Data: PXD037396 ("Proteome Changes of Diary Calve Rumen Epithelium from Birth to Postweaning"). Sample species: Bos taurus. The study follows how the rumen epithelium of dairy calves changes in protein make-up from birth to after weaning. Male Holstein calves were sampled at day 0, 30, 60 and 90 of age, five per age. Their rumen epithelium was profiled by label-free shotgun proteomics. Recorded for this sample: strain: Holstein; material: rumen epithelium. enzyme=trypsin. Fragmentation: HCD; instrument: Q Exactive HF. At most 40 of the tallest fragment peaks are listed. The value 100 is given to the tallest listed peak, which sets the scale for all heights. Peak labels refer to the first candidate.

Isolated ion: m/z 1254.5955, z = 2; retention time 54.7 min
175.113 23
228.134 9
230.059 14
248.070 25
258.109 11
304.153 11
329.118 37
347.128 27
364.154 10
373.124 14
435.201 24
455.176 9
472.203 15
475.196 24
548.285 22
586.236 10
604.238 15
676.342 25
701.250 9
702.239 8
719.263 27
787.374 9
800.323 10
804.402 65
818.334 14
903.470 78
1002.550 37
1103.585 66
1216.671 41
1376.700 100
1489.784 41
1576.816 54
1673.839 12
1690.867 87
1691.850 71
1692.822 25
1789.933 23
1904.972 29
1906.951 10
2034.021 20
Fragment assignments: 435.201: y3 +MER; 548.285: y4 +L; 676.342: y5 +Q; 804.402: y6 +Q; 903.470: y7 +V; 1103.585: y9 +TV; 1216.671: y10 +L; 1376.700: y11 +C[+57.0215]; 1489.784: y12 +L; 1576.816: y13 +S; 1690.867: y14 +N; 1789.933: y15 +V; 248.070: b2 +C[+57.0215]S; 475.196: b4 +VQ; 604.238: b5 +E; 719.263: b6 +D; 818.334: b7 +V; 787.374: y6-NH3; 1673.839: y14-NH3; 230.059: b2-H2O; 701.250: b6-H2O; 702.239: b6-NH3; 800.323: b7-H2O; 228.134: int. VQ; 258.109: int. QE; 472.203: int. VQED
Peptide call: C[+57.0215]SVQEDVNSLC[+57.0215]LTVVQQLMER, 99%
Formula: C102H174N30O37S3
Error: -2.1 ppm
Intensity explained: 71%
Bonds covered: 15 of 20
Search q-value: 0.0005
Residues the ladder does not order: C1-S2, V3-Q4, T13-V14, M19-R21